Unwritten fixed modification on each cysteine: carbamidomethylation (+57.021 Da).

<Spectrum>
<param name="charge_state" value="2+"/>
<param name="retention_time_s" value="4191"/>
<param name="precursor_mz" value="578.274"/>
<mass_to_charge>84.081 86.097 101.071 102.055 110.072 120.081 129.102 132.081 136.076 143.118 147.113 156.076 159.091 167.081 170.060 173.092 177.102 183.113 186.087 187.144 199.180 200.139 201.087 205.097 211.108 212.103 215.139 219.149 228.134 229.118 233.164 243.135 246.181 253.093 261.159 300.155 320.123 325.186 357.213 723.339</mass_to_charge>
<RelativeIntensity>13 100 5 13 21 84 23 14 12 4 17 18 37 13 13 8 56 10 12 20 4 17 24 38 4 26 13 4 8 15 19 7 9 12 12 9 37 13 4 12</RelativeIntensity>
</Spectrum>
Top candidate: GFDIPNIENH 45%
Precursor neutral mass: 1154.533 Da
Explained peaks: 86.097 (Imm-L/I), 120.081 (Imm-F), 177.102 (a2), 205.097 (b2), 320.123 (b3), 212.103 (PN internal), 110.072 (Imm-H), 156.076 (y1), 200.139 (NI-CO internal), 229.118 (DI internal), 215.139 (IE-CO internal), 102.055 (Imm-E), 325.186 (IPN internal), 723.339 (y6), 253.093 (y2-NH3), 228.134 (NI internal), 243.135 (IE internal)

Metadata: The material is from Saccharomyces cerevisiae. Experimental condition: medium: YPD. Peptides were produced with trypsin as the protease. Acquisition instrument: Q Exactive HF.